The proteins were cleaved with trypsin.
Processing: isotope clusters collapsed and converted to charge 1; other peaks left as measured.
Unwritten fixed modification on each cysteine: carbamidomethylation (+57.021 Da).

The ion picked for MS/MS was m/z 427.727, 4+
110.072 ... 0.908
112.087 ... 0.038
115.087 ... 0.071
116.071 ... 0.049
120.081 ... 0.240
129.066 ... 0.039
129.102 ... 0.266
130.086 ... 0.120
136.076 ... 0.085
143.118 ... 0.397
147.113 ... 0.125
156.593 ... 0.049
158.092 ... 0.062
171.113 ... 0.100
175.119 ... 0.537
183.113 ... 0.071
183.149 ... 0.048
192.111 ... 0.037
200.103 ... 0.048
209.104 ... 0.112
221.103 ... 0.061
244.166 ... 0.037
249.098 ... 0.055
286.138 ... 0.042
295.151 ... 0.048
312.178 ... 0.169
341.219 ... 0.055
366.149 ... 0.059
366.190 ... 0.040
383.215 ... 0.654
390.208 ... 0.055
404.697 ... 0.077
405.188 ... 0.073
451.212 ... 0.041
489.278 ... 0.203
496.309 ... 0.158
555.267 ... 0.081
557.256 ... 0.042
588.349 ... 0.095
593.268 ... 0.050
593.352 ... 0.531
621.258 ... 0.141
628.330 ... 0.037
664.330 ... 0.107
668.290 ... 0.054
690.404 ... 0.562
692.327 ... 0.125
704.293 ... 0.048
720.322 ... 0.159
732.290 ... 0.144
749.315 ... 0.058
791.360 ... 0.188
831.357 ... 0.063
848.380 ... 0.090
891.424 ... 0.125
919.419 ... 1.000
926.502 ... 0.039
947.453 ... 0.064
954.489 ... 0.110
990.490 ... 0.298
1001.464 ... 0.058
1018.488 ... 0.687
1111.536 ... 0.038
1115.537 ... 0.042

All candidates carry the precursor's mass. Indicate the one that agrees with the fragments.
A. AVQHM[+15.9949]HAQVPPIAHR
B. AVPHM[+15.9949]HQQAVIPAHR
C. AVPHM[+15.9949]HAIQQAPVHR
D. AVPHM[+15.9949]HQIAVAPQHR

(A)
Count of matched b and y ions: 13 for A, 8 for B, 4 for C and 4 for D.

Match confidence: 99%
Ions assigned: 110.072: immonium H, 112.087: immonium R-17, 143.118: a2, 156.593: y2^2, 158.092: y1-17, 171.113: b2, 175.119: y1, 192.111: y3^2, 200.103: int. AQ, 209.104: int. HA, 295.151: y2-17, 312.178: y2, 366.190: y3-17, 383.215: y3, 451.212: b8-18^2, 593.352: y5, 690.404: y6, 692.327: a6, 720.322: b6, 791.360: b7, 891.424: a8, 919.419: b8, 954.489: b9-64, 990.490: a9, 1001.464: b9-17, 1018.488: b9, 1115.537: b10